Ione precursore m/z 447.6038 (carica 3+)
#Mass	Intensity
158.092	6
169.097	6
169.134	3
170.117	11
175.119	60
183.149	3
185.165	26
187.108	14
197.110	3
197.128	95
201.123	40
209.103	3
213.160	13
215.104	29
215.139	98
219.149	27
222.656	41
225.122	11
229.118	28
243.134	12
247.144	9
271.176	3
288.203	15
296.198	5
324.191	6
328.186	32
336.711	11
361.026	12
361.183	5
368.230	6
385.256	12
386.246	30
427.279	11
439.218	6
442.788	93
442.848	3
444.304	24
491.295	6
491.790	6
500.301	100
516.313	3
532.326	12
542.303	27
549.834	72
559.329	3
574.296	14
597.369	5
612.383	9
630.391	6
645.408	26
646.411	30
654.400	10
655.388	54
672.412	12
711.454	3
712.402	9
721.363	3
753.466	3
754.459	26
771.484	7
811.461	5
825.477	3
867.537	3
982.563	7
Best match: EIVDLVLDRIR
Conf.: very high, 99%
Modifications: none
Elemental formula: C59H105N17O18
Monoisotopic mass: 1339.7823 Da
Intensity explained: 74%
Measured neutral mass: 1339.790 Da
Matched peaks: y1 175.119, y2 288.203, y3 444.304, y3(2+) 222.656, y4 559.329, y5 672.412, y5(2+) 336.711, y6 771.484, y6(2+) 386.246, y7(2+) 442.788, y8(2+) 500.301, y9(2+) 549.834, b2 243.134, y1-17 158.092, y2-17 271.176, y3-17 427.279, y4-17 542.303, y5-18 654.400, y5-17 655.388, y6-18 753.466, y6-17 754.459, y7-17 867.537, y8-17 982.563, y8-18(2+) 491.295, y8-17(2+) 491.790, y10-18(2+) 597.369, b2-18 225.122, b3-18 324.191, b4-18 439.218, a2 215.139, IV-28 internal 185.165, VD-28 internal 187.108, DL-28 internal 201.123, IV internal 213.160, VD internal 215.104, DL internal 229.118, IVD internal 328.186

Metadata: Proteolysis was carried out with trypsin. MS used: Q Exactive.